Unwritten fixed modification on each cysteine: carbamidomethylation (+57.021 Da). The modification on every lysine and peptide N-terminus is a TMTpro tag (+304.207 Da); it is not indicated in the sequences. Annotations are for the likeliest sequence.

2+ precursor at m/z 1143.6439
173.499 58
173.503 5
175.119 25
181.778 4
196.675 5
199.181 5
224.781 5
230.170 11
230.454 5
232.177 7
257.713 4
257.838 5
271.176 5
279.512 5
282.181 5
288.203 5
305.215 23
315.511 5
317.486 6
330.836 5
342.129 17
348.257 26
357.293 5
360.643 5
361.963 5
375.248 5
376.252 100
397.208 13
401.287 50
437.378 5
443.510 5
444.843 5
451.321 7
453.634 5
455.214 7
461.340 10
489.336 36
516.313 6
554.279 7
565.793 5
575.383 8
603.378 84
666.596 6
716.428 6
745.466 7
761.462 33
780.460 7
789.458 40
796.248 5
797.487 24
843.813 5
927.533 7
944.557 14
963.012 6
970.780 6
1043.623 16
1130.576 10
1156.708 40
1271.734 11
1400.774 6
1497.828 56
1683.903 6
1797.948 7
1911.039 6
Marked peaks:
mz,ion
175.119,y1 +R
288.203,y2 +L
401.287,y3 +I
516.313,y4 +D
797.487,y7 +PAL
944.557,y8 +F
1043.623,y9 +V
1156.708,y10 +I
1271.734,y11 +D
1400.774,y12 +E
1497.828,y13 +P
1683.903,y14 +W
1797.948,y15 +N
1911.039,y16 +I
376.252,b1 +A
489.336,b2 +I
603.378,b3 +N
789.458,b4 +W
1130.576,b7 +PED
271.176,y2-NH3
780.460,y7-NH3
927.533,y8-NH3
348.257,a1
461.340,a2
575.383,a3
761.462,a4
282.181,internal-PAL
342.129,internal-PED
397.208,internal-PALD
455.214,internal-PEDI
554.279,internal-PEDIV
305.215,tag ion
Candidates, best first:
1) AINWPEDIVFPALDILR [0.99]
PTMs: only the fixed ones | Precursor error: -0.5 ppm | Share of listed intensity explained: 76% | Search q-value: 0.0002 | Protein: Phospholipase A-2-activating protein (Plaa, P54319) | Taxon: Rattus norvegicus | Stretches of unproven order: P11-L13

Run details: In terms of species, the sample is from Rattus norvegicus. For digestion, trypsin was used. Mass spectrometer: Orbitrap Fusion. Fragmentation method: HCD.